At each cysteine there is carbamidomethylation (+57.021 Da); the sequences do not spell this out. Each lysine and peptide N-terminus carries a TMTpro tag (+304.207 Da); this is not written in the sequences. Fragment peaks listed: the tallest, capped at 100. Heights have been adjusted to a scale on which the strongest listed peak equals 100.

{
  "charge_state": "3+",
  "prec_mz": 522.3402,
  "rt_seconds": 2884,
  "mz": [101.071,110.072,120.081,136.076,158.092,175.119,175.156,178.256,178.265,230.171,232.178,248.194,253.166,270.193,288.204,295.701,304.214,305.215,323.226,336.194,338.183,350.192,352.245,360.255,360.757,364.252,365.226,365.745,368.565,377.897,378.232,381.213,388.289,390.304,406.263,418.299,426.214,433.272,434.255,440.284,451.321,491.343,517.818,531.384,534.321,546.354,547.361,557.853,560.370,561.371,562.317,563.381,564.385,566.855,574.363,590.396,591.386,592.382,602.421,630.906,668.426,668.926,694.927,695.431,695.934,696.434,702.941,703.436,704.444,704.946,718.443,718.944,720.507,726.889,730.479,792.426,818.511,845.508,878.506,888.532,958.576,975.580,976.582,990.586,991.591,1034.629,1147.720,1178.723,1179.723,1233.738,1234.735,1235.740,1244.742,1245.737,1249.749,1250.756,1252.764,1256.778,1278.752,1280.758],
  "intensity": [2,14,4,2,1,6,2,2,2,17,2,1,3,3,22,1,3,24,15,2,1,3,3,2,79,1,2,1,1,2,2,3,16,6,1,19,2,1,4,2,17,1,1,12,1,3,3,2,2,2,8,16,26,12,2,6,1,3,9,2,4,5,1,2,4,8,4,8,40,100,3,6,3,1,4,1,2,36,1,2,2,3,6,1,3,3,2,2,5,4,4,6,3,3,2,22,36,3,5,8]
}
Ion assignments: y1 +K 451.321 | y2^2+ +R 304.214 | y3 +I 720.507 | y3^2+ 360.757 | y6 +AQD 1034.629 | y6^2+ 517.818 | y7 +L 1147.720 | y7^2+ 574.363 | b1 +L 418.299 | b2 +L 531.384 | b3 +A 602.421 | b4 +Q 730.479 | b5 +D 845.508 | b7^2+ +IR 557.853 | y2-NH3 590.396 | y2-NH3^2+ 295.701 | y3-NH3^2+ 352.245 | y4-NH3 818.511 | a1 390.304 | imm. Q 101.071 | intact tag 305.215
Peptide: LLAQDIRK
ID confidence: firm, 99%
Modified residues: only the fixed ones | Molecular formula: C58[13C]14H127N15[15N]4O18 | Calculated monoisotopic mass: 1563.9958 Da | Error: +1.9 ppm | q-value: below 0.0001 | Neutral mass: 1563.999 Da | Stretches of unproven order: none

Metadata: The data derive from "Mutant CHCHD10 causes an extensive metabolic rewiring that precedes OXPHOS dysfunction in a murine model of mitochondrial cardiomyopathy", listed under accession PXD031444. Organism(s): Mus musculus. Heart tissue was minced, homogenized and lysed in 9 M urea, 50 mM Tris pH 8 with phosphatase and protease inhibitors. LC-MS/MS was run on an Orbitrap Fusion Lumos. The proteins had been digested by trypsin. Instrument: Orbitrap Fusion Lumos, HCD.